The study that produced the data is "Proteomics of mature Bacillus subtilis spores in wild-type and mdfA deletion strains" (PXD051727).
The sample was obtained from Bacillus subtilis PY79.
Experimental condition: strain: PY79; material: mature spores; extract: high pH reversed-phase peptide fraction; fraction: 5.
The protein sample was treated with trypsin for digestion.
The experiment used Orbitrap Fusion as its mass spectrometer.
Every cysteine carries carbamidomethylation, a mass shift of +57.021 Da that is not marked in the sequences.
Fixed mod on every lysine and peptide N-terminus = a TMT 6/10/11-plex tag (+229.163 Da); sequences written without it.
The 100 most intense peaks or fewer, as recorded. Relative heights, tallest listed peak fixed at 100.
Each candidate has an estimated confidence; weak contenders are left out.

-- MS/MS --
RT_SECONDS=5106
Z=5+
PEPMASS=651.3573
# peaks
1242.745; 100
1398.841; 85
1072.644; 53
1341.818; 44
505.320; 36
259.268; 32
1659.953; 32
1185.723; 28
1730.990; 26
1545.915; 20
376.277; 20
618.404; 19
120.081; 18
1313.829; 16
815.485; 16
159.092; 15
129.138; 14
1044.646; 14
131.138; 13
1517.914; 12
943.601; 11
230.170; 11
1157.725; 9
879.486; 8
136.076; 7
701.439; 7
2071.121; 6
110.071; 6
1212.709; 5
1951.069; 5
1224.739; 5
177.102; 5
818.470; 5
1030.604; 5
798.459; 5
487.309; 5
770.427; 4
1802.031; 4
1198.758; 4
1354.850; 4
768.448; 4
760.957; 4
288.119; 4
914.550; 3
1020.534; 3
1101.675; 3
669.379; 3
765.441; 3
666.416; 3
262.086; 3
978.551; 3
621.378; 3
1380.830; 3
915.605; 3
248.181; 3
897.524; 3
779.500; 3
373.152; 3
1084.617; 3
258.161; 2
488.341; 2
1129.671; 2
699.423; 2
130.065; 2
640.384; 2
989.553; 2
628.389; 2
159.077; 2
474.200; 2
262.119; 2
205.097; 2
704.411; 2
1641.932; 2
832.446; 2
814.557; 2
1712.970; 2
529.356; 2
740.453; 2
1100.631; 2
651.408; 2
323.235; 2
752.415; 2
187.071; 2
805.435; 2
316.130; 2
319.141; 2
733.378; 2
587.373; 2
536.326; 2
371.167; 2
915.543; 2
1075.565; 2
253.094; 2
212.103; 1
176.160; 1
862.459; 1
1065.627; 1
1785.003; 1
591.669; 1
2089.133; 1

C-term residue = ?
Lysine, K.

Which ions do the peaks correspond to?
120.081 [immonium F] | 129.138 [reporter ion] | 131.138 [reporter ion] | 159.077 [int TG] | 159.092 [immonium W] | 177.102 [int GF-CO] | 187.071 [int GE] | 205.097 [int GF] | 230.170 [intact tag] | 262.086 [int NM(+15.99)] | 262.119 [int FN] | 288.119 [int TGE] | 316.130 [int EW] | 319.141 [int GFN] | 373.152 [int GEW] | 376.277 [y1] | 474.200 [int TGEW] | 487.309 [y2-H2O] | 505.320 [y2] | 618.404 [y3] | 701.439 [y4-CH4SO] | 765.441 [y4] | 814.557 [b3] | 815.485 [y5-CH4SO] | 862.459 [y5-NH3] | 879.486 [y5] | 914.550 [y6-CH4SO] | 915.605 [a4] | 943.601 [b4] | 978.551 [y6] | 1044.646 [a5] | 1072.644 [b5] | 1100.631 [y7-CH4SO] | 1157.725 [a6] | 1185.723 [b6] | 1224.739 [b7-H2O] | 1242.745 [b7] | 1313.829 [a8] | 1341.818 [b8] | 1380.830 [b9-H2O] | 1398.841 [b9] | 1517.914 [a10] | 1545.915 [b10] | 1641.932 [b11-H2O] | 1659.953 [b11] | 1712.970 [b12-H2O] | 1730.990 [b12] | 1785.003 [b13-NH3] | 1802.031 [b13] | 2071.121 [b16-H2O] | 2089.133 [b16]

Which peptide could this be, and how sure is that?
#1 LKNEEIGVGFNAATGEWVNM(+15.99)IEK	0.99

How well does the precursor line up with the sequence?
The error is +1.0 ppm, given a calculated m/z of 651.3567.

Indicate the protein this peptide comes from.
Chaperonin GroEL (groEL, P28598), residues 466 to 488.

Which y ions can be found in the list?
y1, y2, y3, y4, y5 and y6.

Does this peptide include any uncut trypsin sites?
The missed-cleavage count is 1, with no cut after K2.